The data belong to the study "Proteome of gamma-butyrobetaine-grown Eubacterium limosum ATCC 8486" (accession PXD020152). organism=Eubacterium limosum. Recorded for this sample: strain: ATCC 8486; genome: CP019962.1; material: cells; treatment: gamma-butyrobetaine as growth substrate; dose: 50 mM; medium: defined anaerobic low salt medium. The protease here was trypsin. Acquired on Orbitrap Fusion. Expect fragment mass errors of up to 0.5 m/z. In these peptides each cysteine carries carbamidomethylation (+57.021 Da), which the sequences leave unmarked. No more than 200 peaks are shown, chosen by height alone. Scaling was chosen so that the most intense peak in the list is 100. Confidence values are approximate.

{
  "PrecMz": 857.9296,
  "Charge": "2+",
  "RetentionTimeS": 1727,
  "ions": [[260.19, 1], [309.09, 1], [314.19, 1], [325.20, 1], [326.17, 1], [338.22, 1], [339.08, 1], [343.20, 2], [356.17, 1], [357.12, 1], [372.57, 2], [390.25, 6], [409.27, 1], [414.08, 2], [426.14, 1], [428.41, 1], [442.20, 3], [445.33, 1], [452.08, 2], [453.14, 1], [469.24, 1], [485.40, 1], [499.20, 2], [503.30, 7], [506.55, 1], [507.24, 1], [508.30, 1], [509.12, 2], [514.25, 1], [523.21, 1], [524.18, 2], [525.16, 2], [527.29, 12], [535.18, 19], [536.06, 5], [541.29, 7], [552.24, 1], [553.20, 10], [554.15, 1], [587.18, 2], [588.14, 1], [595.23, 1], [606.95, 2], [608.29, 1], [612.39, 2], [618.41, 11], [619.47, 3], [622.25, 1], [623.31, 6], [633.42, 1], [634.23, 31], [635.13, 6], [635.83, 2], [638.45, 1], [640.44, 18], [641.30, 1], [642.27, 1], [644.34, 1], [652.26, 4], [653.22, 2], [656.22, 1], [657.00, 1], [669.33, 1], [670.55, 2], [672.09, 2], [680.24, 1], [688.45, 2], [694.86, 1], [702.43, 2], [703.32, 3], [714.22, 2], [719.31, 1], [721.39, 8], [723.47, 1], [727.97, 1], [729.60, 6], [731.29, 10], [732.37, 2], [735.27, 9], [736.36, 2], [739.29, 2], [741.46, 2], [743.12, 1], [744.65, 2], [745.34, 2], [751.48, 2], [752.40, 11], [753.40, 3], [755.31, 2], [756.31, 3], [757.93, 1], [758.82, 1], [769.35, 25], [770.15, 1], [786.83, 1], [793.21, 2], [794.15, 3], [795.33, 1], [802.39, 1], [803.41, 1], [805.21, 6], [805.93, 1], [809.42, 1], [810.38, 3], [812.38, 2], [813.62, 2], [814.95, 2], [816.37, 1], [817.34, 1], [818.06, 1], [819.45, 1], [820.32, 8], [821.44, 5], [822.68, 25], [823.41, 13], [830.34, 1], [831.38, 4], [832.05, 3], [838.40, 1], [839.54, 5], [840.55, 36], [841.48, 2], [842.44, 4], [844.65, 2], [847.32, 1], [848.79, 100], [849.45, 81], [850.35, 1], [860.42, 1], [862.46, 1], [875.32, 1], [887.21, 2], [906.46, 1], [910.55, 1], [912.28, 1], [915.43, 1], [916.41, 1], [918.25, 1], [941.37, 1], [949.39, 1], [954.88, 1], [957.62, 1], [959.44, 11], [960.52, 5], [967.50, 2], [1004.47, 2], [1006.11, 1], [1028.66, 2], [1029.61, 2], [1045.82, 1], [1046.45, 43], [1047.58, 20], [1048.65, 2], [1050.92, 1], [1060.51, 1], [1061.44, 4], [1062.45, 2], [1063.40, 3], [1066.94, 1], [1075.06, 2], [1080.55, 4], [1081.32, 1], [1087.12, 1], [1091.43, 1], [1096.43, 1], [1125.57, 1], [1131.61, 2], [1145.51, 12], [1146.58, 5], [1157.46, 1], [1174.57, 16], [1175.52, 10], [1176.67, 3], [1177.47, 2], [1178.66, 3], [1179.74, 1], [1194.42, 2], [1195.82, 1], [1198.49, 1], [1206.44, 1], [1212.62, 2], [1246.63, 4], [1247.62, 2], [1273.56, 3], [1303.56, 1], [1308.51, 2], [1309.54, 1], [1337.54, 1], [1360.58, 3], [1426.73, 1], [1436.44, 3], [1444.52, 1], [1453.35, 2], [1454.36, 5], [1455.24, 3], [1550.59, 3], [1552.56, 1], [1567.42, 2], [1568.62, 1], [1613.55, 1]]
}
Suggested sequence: QPEGGTVSVELDLNEK [very high]
Molecular formula: C72H119N19O29 | Share of listed intensity explained: 32% | Observed mass: 1713.845 Da | Residues whose order the peaks leave open: Q1-E3, V9-E10, N14-K16
Fragment annotation:
- 848.79: precursor-H2O 2+
- 1046.45: y9
- 1047.58: y9 M+1
- 1145.51: y10
- 618.41: y5
- 959.44: y8
- 731.29: y6
- 553.20: b6-NH3
- 503.30: y4
- 390.25: y3
- 1146.58: y10 M+1
- 960.52: y8 M+1
- 1246.63: y11
- 652.26: b7-NH3
- 1080.55: b11-NH3
- 842.44: y7-H2O
- 1360.58: y13
- 1550.59: b15-H2O
- 756.31: b8
- 619.47: y5 M+1
- 1247.62: y11 M+1
- 1212.62: b12
- 1194.42: b12-H2O
- 732.37: y6 M+1
- 714.22: y6-NH3
- 1308.51: b13-NH3
- 653.22: b7-NH3 M+1
- 554.15: b6-NH3 M+1
- 1309.54: b13-NH3 M+1